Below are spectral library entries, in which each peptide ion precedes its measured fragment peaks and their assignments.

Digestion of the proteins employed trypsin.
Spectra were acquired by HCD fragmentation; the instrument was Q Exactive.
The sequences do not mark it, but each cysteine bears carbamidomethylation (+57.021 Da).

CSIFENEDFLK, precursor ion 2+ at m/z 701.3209
107.050; 14.1 / 120.081; 100.0 (Imm-F) / 129.103; 25.3 (y1-H2O) / 130.087; 14.3 (y1-NH3) / 133.043; 21.3 (a1) / 139.051; 24.8 / 147.113; 29.9 (y1) / 157.061; 41.2 / 163.112; 42.4 / 165.103; 22.5
173.128; 10.4 / 175.053; 10.1 / 178.053; 41.3 / 179.036; 12.6 / 210.026; 38.4 / 220.075; 47.0 (a2) / 222.545; 10.1 / 227.932; 9.0 / 230.059; 56.0 (b2-H2O) / 233.165; 13.2
247.035; 9.2 / 248.071; 66.6 (b2) / 260.003; 8.7 / 260.196; 20.6 (y2) / 263.370; 8.0 / 276.136; 13.7 / 277.118; 9.2 (int FE) / 303.371; 10.2 / 324.198; 8.0 / 333.161; 10.8 (a3)
343.143; 60.2 (b3-H2O) / 359.116; 12.5 / 361.155; 30.8 (b3) / 407.266; 22.6 (y3) / 408.504; 9.0 / 475.938; 9.7 / 500.259; 9.4 / 506.190; 10.4 (int NEDF) / 506.320; 9.5 / 522.295; 14.9 (y4)
635.233; 12.9 / 765.377; 38.6 (y6) / 801.439; 10.7 / 873.473; 9.2 / 876.417; 9.7 (y7-H2O) / 894.420; 29.9 (y7) / 924.410; 10.6 / 1024.485; 12.9 / 1041.491; 76.7 (y8) / 1154.565; 25.3 (y9)
1241.586; 14.0
Assignment confidence: 99%